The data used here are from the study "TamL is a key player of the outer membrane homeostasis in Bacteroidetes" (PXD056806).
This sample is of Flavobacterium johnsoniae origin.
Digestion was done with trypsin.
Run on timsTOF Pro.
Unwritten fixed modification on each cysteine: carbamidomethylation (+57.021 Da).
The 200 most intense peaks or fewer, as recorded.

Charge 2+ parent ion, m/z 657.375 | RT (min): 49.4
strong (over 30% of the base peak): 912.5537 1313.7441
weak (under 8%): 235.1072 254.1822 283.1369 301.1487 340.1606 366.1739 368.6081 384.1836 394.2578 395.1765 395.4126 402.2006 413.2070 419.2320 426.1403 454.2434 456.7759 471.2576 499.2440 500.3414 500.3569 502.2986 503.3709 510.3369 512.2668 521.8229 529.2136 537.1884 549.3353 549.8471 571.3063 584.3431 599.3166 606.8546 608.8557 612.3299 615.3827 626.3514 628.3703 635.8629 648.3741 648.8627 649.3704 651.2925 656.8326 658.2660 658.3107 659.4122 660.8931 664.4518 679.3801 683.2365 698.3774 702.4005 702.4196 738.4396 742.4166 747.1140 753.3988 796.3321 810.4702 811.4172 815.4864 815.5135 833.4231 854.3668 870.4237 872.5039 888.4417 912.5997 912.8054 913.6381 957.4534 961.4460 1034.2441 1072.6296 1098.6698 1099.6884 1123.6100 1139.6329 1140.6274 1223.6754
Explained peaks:
y4 500.3569
y5 615.3827
y6 702.4196
y7 815.5135
y8 912.5537
y8++ 456.7759
y10++ 549.3353
y11++ 606.8546
b4 402.2006
b5 499.2440
b6 612.3299
b11 1139.6329
b4-H2O 384.1836
a5 471.2576
a6 584.3431
precursor-H2O++ 648.3741
precursor-NH3++ 648.8627
precursor 1313.7441
internal-DGK 301.1487
internal-PLSD 413.2070
precursor-NH3++ 13C 649.3704
b11 13C 1140.6274
Potential peptides:
#1 TDGKPLSDVLIR (prob. 0.99)
Mods: none; Chemical formula: C57H100N16O19; Theoretical neutral mass: 1312.7351 Da; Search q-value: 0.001; Precursor neutral mass: 1312.735 Da; Termini: one end was not made by the enzyme